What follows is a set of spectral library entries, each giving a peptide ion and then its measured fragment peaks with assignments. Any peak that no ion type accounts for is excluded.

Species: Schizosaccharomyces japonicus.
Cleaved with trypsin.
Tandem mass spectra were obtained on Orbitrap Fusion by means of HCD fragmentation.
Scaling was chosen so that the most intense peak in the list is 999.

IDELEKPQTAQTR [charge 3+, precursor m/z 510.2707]
175.118 10 (y(1))
201.122 87 (a(2))
215.138 19 (int(EL-CO))
229.117 137 (b(2))
240.133 103 (int(EK-H2O))
243.133 32 (int(EL))
245.076 64 (int(DE))
258.144 33 (int(EK))
330.166 20 (a(3))
340.146 20 (b(3)-H2O)
358.160 112 (b(3))
372.175 14 (int(ELE))
401.213 77 (y(7)++)
404.227 24 (y(3))
465.260 132 (y(8)++)
475.261 36 (y(4))
487.204 45 (int(DELE))
520.777 38 (y(9)-H2O++)
529.782 86 (y(9)++)
576.309 65 (y(5))
586.324 156 (y(10)++)
641.841 154 (y(11)-H2O++)
650.845 320 (y(11)++)
687.341 14 (y(6)-NH3)
699.350 70 (y(12)-H2O++)
699.851 78 (y(12)-NH3++)
704.367 41 (y(6))
708.359 714 (y(12)++)
783.413 19 (y(7)-H2O)
801.421 999 (y(7))
929.513 81 (y(8))
1058.558 52 (y(9))
Conf.: very high, 99%

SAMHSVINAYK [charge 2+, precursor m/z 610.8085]
110.071 197 (immonium H)
136.075 252 (immonium Y)
147.112 148 (y(1))
310.177 239 (y(2))
399.180 268 (a(4))
427.179 216 (b(4))
466.252 614 (y(8)++)
495.255 196 (y(4))
531.777 394 (y(9)++)
613.279 358 (b(6))
707.397 208 (y(6))
794.438 999 (y(7))
911.432 512 (b(9))
931.492 485 (y(8))
Conf.: very high, 99%

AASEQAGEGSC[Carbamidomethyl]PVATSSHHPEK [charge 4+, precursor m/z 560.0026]
133.043 115 (immonium C(cam))
143.081 51 (b(2))
217.080 96 (int(SE))
341.146 78 (b(4)-H2O)
373.207 158 (y(3))
397.205 100 (y(11)+++)
397.539 129 (y(11)+++ iso1)
469.206 86 (b(5)-H2O)
487.216 135 (b(5))
497.235 151 (y(9)++)
546.774 103 (y(10)++)
558.250 176 (b(6))
586.298 148 (y(11)-H2O++)
595.301 999 (y(11)++)
615.274 109 (b(7))
675.318 287 (y(12)++)
747.341 264 (y(14)++)
747.844 435 (y(14)++ iso1)
831.368 97 (y(16)-H2O++)
922.434 229 (y(8))
993.470 246 (y(9))
1189.598 99 (y(11))
Conf.: very high, 99%